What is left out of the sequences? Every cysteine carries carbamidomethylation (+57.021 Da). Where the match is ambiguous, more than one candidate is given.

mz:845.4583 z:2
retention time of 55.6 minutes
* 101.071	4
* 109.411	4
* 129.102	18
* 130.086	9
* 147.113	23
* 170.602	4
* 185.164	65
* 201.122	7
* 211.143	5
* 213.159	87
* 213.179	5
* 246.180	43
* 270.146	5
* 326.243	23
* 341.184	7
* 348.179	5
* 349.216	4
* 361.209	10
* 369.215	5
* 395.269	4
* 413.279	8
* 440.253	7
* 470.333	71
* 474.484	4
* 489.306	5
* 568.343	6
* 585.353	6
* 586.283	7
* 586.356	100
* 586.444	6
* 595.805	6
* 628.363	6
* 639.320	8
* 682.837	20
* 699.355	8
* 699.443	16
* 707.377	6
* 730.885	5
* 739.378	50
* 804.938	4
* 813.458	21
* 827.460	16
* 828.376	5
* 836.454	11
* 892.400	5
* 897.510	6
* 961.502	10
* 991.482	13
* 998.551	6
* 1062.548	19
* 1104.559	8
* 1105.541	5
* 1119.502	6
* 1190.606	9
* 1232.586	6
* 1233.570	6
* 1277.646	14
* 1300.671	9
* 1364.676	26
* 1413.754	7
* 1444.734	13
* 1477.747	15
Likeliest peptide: VILSSQTM(+15.99)DIPKDVK
Conf.: confident
Mods: oxidation on M8
Monoisotopic mass: 1688.9019 Da
Cleavages seen: 12 of 14
Precursor neutral mass: 1688.902 Da
Interpreted peaks: {"imm. Q": 101.071, "y(1)-H2O": 129.102, "y(1)-NH3": 130.086, "y(1)": 147.113, "a(2)": 185.164, "internal LS": 201.122, "internal IP": 211.143, "b(2)": 213.159, "y(2)": 246.180, "b(3)": 326.243, "internal PKD": 341.184, "y(3)": 361.209, "b(4)-H2O": 395.269, "b(4)": 413.279, "internal PKDV": 440.253, "y(4)": 489.306, "y(5)-H2O": 568.343, "y(5)": 586.356, "y(10)(2+)": 595.805, "b(6)": 628.363, "y(11)(2+)": 639.320, "y(12)(2+)": 682.837, "y(6)": 699.443, "y(13)-CH4SO(2+)": 707.377, "y(13)(2+)": 739.378, "parent-CH4SO(2+)": 813.458, "parent-H2O(2+)": 836.454, "y(8)": 961.502, "b(9)": 991.482, "y(9)-CH4SO": 998.551, "y(9)": 1062.548, "b(10)": 1104.559, "y(10)": 1190.606, "y(11)": 1277.646, "y(12)-CH4SO": 1300.671, "y(12)": 1364.676, "y(13)-CH4SO": 1413.754, "b(13)": 1444.734, "y(13)": 1477.747}

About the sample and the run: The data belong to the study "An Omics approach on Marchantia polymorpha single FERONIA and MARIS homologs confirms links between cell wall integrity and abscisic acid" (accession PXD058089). The origin of the sample is Marchantia polymorpha. Sample details: run type: fraction series; material: thallus with rhizoids; pooled conditions: Tak-1, Tak-2, Mpfer-1, Mpmri-1; extract: strong cation exchange fractionation; fraction: SCX fraction 6. Digestion of the proteins employed trypsin. How were the spectra acquired? On Q Exactive Plus, using HCD.